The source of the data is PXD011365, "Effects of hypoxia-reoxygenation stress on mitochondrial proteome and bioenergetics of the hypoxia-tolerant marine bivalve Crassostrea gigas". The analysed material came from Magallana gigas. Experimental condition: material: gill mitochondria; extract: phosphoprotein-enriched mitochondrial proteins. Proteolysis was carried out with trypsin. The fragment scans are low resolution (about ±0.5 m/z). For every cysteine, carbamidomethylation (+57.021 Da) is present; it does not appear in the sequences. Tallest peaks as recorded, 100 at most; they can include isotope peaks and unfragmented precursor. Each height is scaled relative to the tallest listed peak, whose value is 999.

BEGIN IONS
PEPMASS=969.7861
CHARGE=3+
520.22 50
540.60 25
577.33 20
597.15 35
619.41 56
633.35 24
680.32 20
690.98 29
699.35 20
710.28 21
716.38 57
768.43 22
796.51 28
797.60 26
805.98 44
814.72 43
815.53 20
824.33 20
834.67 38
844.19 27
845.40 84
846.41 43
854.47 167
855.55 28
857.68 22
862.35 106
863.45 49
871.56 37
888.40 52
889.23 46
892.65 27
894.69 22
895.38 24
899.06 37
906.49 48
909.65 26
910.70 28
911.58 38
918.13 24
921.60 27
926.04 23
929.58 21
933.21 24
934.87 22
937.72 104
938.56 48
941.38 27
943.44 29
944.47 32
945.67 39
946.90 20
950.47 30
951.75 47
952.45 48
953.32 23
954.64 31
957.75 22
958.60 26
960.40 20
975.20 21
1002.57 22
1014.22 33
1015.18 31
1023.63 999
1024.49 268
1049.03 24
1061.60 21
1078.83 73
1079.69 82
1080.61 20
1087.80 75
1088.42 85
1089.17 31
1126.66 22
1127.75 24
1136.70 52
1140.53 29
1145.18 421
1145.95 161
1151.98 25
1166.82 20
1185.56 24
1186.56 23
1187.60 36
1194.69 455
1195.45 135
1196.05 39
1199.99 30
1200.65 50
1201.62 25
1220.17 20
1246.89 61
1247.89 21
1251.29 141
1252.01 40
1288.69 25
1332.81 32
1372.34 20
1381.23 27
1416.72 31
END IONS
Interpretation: SGVYIVNEPQLPDDTAEEEEDSKTGGK
Confidence: secure, 99%
Mods: none
Neutral mass: 2906.336 Da
Residues the ladder does not order: S1-Y4, P9-L11, P12-E18, E19-D21, S22-K27
Annotated peaks: b5 (520.22), y6 (577.33), b6 (619.41), b8-17 or y16-18^2+ (845.40), y16^2+ (854.47), b8 (862.35), b8 isotope (863.45), y9 (950.47), y19^2+ (1023.63), y10 or y20-17^2+ (1079.69), y20^2+ (1088.42), y21^2+ (1145.18), y22^2+ (1194.69), y23^2+ (1251.29)